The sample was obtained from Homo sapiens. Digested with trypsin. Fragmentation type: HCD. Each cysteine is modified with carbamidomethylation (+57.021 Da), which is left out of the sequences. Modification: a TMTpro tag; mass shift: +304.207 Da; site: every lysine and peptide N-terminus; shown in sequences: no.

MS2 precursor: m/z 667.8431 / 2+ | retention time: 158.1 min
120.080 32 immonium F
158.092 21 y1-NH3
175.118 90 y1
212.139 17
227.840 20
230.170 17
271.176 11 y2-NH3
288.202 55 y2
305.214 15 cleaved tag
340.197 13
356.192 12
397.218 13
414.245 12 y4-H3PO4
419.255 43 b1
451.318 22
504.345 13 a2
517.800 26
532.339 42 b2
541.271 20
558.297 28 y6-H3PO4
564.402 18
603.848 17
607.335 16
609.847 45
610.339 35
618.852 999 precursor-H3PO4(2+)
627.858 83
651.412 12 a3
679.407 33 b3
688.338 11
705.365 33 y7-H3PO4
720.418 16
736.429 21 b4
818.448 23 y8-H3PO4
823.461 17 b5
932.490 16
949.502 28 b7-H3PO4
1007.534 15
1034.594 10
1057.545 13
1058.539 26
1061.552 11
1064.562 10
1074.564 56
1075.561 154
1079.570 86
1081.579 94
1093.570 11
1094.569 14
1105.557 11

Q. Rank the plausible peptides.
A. NLFGSGS[+79.9663]LR, firm

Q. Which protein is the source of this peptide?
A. Kinesin-like protein KIF1A (KIF1A, Q12756), residues 1306 to 1314.